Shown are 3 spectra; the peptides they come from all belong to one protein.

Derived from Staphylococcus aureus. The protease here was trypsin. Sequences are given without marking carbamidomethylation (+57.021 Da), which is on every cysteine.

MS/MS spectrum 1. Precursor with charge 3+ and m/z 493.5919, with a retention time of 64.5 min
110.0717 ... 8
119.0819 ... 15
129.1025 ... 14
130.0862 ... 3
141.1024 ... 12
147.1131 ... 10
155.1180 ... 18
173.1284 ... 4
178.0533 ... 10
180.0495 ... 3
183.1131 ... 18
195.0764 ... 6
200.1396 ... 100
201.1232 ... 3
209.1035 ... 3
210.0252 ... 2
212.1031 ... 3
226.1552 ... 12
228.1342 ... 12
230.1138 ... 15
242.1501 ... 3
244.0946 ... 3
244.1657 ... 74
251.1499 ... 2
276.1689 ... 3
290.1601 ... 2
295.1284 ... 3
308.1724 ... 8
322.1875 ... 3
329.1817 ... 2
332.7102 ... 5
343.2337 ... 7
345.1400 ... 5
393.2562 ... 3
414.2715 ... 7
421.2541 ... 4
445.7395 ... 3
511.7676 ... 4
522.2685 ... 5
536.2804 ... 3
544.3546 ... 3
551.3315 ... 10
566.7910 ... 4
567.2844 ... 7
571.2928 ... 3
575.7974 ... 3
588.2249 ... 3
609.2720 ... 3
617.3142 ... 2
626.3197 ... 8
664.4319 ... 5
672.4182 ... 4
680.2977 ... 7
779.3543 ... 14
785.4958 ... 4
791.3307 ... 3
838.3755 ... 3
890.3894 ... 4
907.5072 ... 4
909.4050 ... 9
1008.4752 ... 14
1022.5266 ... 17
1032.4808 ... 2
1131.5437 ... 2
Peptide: NITQDQDIHAVPK
Confidence: 99%
Also possible: none
Explained peaks: 110.07 immonium H; 129.10 y1-H2O; 130.09 y1-NH3; 147.11 y1; 200.14 a2; 209.10 internal HA; 212.10 internal TQ-H2O; 226.16 y2-H2O; 228.13 b2; 230.11 internal TQ; 244.09 internal QD; 244.17 y2; 251.15 internal IH; 276.17 y5²⁺; 308.17 internal HAV; 322.19 internal IHA; 329.18 b3; 332.71 y6²⁺; 343.23 y3; 345.14 internal TQD; 414.27 y4; 421.25 internal IHAV; 445.74 y8-NH3²⁺; 511.77 y9²⁺; 551.33 y5; 566.79 y10-H2O²⁺; 567.28 y10-NH3²⁺; 575.80 y10²⁺; 617.31 y11-H2O²⁺; 626.32 y11²⁺; 907.51 y8; 1022.53 y9

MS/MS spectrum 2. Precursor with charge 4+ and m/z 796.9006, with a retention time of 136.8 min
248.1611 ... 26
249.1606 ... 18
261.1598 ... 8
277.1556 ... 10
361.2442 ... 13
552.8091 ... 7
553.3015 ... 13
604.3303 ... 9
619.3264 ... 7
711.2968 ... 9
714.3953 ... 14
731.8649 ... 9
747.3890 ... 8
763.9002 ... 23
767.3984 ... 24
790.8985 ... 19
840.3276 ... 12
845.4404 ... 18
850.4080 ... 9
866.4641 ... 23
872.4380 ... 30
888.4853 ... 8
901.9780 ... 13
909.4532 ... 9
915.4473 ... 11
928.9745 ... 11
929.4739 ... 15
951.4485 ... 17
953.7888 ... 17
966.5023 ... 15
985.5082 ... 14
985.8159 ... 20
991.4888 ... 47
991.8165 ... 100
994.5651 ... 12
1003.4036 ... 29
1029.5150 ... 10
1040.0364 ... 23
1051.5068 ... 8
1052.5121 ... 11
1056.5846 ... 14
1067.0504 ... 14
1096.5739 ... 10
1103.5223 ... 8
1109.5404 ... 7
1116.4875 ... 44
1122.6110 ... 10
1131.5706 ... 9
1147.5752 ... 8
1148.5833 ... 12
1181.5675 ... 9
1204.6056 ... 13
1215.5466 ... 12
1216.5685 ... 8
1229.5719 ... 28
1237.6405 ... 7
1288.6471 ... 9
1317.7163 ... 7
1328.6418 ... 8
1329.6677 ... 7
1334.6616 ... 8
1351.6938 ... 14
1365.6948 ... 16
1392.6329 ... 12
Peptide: VIIDTEDHEYIIYTQNDQKVYNELTK
Confidence: 99%
Also possible: none
Explained peaks: 248.16 y2; 361.24 y3; 552.81 y9-H2O²⁺; 553.30 y9-NH3²⁺; 604.33 y5; 619.33 y10²⁺; 731.86 y12-NH3²⁺; 767.40 y6; 790.90 y13²⁺; 866.46 y7; 872.44 y14²⁺; 915.45 y22³⁺; 928.97 y15²⁺; 929.47 y15²⁺ iso1; 953.79 y23³⁺; 985.51 y16²⁺; 991.49 y24³⁺; 991.82 y24³⁺ iso1; 994.57 y8; 1067.05 y17²⁺; 1122.61 y9; 1131.57 y18²⁺; 1215.55 b10; 1237.64 y10; 1328.64 b11; 1334.66 y11-NH3; 1351.69 y11

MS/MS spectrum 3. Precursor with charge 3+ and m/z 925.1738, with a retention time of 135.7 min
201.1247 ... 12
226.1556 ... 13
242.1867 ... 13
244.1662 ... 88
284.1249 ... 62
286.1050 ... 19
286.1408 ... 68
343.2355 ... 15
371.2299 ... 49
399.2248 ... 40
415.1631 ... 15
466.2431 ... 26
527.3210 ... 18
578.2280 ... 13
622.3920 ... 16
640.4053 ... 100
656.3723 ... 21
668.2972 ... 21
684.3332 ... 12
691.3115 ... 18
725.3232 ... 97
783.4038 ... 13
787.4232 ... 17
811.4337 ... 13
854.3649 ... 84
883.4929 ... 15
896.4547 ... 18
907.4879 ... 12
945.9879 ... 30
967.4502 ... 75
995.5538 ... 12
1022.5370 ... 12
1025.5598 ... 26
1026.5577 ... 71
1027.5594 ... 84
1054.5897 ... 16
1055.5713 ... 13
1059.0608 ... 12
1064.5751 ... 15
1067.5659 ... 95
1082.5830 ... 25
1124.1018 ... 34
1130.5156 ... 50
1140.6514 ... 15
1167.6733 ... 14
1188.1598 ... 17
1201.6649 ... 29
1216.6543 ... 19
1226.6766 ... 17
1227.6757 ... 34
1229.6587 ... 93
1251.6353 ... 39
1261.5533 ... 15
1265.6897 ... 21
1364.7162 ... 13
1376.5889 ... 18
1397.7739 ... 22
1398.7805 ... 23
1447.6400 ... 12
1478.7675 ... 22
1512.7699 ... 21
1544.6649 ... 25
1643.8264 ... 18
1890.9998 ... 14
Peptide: VADIKIPTSEIKNITQDQDIHAVPK
Confidence: 99%
Also possible: none
Explained peaks: 226.16 y2-H2O; 244.17 y2; 286.14 b3; 343.24 y3; 371.23 a4; 399.22 b4; 527.32 b5; 622.39 b6-H2O; 640.41 b6; 907.49 y8; 1022.54 y9; 1054.59 b10; 1055.57 b19²⁺; 1059.06 y19-NH3²⁺; 1067.57 y19²⁺; 1124.10 y20²⁺; 1167.67 b11; 1188.16 y21²⁺; 1251.64 y11; 1265.69 b23²⁺; 1364.72 y12; 1478.77 y13
Probably mixed in: GVLETRPELSFPADMYLEGSDQYR (3+, m/z 925.11): 466.24 y3; 656.37 b6; 725.32 y6; 854.36 y7; 967.45 y8; 995.55 b9; 1082.58 b10; 1130.52 y9; 1229.66 b11; 1261.55 y10; 1376.59 y11; 1512.77 b14; 1643.83 b15

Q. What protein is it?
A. UPF0457 protein SAV2173 (SAV2173, Q931G8).

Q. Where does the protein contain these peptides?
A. VADIKIPTSEIKNITQDQDIHAVPK (18-42), NITQDQDIHAVPK (30-42), VIIDTEDHEYIIYTQNDQKVYNELTK (61-86).

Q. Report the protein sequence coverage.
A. Residues covered: 51; residues in the protein: 86; coverage: 59%.